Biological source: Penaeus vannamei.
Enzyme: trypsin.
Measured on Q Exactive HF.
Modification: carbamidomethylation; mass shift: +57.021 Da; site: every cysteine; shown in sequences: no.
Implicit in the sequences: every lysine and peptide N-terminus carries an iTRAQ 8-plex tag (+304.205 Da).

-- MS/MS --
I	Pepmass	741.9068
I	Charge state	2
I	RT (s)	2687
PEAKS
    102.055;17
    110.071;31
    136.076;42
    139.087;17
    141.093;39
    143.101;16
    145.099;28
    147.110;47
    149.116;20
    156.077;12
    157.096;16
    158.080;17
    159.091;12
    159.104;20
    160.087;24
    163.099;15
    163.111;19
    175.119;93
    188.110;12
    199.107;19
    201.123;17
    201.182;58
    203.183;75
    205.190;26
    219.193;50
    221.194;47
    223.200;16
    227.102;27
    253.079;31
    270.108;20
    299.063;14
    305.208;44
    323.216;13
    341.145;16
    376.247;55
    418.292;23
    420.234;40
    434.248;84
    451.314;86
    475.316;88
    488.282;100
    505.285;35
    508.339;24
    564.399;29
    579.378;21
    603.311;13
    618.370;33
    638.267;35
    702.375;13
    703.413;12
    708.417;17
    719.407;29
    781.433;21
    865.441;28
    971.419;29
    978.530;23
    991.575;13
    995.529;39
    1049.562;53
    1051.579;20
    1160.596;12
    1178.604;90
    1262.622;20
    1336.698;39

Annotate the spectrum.
y1 +R (175.119), y4 +LAE (488.282), y5 +D (603.311), y6 +V (702.375), y7 +Y (865.441), y8 +L (978.530), y9 +A (1049.562), b1 +E (434.248), b2 +A (505.285), b3 +L (618.370), b4 +Y (781.433), b6 +VD (995.529), E immonium (102.055), Y immonium (136.076)

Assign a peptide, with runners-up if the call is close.
EALYVDLAER
Match probability: 99%
Other candidates: n/a

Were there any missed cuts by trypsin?
Count: 0.

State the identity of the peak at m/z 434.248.
m/z 434.248 = b1; the first residue (E), charge 1+.

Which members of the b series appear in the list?
b1, b2, b3, b4 and b6.

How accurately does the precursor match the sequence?
theoretical_mz=741.9089; error=-2.8 ppm.